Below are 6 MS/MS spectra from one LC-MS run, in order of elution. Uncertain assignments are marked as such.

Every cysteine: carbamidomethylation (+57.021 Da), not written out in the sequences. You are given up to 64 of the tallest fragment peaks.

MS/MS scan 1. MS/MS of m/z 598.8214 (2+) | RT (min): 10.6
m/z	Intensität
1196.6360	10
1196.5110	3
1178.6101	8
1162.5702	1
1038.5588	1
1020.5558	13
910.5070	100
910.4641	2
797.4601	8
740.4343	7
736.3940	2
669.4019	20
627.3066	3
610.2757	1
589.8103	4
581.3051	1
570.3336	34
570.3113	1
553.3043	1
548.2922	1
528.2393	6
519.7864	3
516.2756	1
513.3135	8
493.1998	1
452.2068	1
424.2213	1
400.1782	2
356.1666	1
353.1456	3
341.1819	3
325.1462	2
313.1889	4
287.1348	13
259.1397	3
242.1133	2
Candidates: no confident match

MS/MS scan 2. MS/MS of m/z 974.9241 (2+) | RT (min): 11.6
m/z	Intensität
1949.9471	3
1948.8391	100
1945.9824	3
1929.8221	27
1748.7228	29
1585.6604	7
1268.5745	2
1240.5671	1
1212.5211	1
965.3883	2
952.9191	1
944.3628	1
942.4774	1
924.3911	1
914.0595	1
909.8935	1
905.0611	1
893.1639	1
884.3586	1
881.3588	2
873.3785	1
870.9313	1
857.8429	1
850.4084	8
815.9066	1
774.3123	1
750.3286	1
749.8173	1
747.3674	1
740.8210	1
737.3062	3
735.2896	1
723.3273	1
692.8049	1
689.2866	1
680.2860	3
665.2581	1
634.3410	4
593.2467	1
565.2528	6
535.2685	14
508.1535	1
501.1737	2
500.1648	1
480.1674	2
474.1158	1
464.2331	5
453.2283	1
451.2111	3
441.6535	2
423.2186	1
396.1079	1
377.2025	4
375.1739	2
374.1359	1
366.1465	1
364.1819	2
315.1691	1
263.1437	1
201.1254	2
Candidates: no reliable match

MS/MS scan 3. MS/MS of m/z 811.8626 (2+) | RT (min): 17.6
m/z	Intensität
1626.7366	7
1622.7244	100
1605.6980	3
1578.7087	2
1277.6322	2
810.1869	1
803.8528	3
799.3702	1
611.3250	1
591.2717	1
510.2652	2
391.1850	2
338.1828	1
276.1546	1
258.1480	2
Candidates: unknown

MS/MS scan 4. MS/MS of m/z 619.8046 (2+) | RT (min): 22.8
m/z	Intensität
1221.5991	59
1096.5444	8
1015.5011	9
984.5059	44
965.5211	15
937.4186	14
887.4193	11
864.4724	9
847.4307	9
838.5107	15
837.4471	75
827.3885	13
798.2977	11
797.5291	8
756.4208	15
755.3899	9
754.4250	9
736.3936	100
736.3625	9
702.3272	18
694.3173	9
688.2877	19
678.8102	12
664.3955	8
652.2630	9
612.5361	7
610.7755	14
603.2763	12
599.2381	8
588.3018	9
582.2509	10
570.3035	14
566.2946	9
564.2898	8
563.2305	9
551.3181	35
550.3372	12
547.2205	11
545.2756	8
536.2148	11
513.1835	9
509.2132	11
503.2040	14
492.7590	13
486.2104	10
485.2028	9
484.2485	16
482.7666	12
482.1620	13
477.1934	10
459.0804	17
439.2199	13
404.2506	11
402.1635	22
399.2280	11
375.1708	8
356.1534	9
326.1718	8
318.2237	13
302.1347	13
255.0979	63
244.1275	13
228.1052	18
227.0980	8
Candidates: no confident match

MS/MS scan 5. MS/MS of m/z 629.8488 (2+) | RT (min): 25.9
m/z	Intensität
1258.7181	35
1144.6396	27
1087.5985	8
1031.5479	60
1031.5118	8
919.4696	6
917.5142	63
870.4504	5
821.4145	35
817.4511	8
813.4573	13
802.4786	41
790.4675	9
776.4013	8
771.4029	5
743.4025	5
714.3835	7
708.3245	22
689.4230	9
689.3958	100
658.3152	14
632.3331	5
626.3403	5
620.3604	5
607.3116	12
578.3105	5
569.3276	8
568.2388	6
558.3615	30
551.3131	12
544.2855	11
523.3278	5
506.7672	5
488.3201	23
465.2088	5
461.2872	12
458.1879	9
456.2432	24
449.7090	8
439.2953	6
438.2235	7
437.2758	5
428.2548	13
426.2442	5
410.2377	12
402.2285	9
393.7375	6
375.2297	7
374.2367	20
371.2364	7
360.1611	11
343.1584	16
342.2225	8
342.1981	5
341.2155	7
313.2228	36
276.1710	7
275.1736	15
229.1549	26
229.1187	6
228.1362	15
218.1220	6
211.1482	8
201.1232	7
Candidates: unknown
Seems to contain ions of: LGGLDIMALVAGK/2 at m/z 629.36, with b_3 228.14, y_3 275.17, b_4 341.22, y_4 374.24, b_5 456.24, y_6 558.36, b_6 569.33, b_8 771.40, y_9 917.51, y_12 1144.64

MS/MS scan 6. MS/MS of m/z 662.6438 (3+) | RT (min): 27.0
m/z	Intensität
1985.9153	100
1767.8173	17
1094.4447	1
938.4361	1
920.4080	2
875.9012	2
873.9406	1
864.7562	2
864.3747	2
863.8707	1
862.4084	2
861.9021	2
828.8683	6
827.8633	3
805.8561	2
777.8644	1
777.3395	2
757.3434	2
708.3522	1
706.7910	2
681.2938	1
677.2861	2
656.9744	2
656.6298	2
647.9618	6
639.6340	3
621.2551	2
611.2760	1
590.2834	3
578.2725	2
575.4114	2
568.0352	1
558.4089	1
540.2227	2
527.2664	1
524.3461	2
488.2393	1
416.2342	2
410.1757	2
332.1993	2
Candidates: no confident match

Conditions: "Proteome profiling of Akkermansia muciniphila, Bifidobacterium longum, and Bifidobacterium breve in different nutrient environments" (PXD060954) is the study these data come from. Organism: Akkermansia muciniphila ATCC BAA-835. Recorded for this sample: strain: ATCC BAA-835; treatment: monoculture; medium: BHI base medium; material: cell pellet; time: 24 h. Digested with trypsin. For these measurements the instrument was timsTOF Pro.